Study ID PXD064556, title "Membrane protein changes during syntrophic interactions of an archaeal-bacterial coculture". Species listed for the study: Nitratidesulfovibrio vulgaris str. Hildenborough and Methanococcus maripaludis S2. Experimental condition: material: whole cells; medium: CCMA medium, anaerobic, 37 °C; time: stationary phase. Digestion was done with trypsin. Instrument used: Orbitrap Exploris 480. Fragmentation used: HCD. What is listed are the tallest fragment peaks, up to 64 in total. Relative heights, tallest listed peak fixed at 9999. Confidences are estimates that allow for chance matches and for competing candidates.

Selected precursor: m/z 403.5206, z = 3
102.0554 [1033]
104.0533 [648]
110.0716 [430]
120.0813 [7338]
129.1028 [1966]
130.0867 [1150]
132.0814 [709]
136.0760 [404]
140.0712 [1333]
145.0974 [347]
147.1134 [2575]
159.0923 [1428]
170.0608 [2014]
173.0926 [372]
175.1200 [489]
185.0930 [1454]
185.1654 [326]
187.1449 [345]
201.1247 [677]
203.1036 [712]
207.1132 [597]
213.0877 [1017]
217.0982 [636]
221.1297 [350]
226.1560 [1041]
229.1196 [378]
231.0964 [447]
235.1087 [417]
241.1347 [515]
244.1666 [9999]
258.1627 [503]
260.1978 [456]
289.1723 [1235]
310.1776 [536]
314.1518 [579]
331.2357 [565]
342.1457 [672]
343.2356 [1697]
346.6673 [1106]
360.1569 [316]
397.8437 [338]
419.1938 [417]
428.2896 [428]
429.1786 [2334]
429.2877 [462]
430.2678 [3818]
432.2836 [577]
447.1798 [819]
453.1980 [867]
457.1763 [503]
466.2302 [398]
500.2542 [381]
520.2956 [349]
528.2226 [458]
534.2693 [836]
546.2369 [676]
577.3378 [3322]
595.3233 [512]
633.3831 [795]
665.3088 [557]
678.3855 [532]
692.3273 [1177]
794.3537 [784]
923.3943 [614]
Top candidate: WVEEMSHYK (0.99)
PTMs: none; Chemical formula: C55H77N13O16S; Theoretical neutral mass: 1207.5332 Da; Backbone bonds with an ion: 6 of 8; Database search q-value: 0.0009; Protein: ADP-ribosylglycohydrolase family protein (DVU_3282, Q725Z2); Residues: 86-94; Organism: Nitratidesulfovibrio vulgaris; Neutral mass: 1207.540 Da; Residues whose order the peaks leave open: W1-V2, S6-H7
Labelled peaks:
102.0554 [1033] Imm-E
104.0533 [648] Imm-M
110.0716 [430] Imm-H
120.0813 [7338] ?
129.1028 [1966] y1-H2O
130.0867 [1150] y1-NH3
132.0814 [709] ?
136.0760 [404] Imm-Y
140.0712 [1333] ?
145.0974 [347] ?
147.1134 [2575] y1
159.0923 [1428] Imm-W
170.0608 [2014] ?
173.0926 [372] ?
175.1200 [489] ?
185.0930 [1454] ?
185.1654 [326] ?
187.1449 [345] ?
201.1247 [677] ?
203.1036 [712] ?
207.1132 [597] ?
213.0877 [1017] ?
217.0982 [636] ?
221.1297 [350] ?
226.1560 [1041] ?
229.1196 [378] ?
231.0964 [447] ?
235.1087 [417] ?
241.1347 [515] ?
244.1666 [9999] ?
258.1627 [503] a2
260.1978 [456] ?
289.1723 [1235] ?
310.1776 [536] y2
314.1518 [579] ?
331.2357 [565] ?
342.1457 [672] ?
343.2356 [1697] ?
346.6673 [1106] ?
360.1569 [316] ?
397.8437 [338] p-NH3^3
419.1938 [417] ?
428.2896 [428] ?
429.1786 [2334] ?
429.2877 [462] ?
430.2678 [3818] ?
432.2836 [577] ?
447.1798 [819] ?
453.1980 [867] y7-H2O^2
457.1763 [503] ?
466.2302 [398] ?
500.2542 [381] ?
520.2956 [349] ?
528.2226 [458] ?
534.2693 [836] y4
546.2369 [676] ?
577.3378 [3322] ?
595.3233 [512] ?
633.3831 [795] ?
665.3088 [557] y5
678.3855 [532] ?
692.3273 [1177] ?
794.3537 [784] y6
923.3943 [614] y7
Probably mixed in: ETFSVPK/2 at m/z 404.22, with b2 231.0964, y2 244.1666, y3 343.2356, y4 430.2678, y5 577.3378, y6 678.3855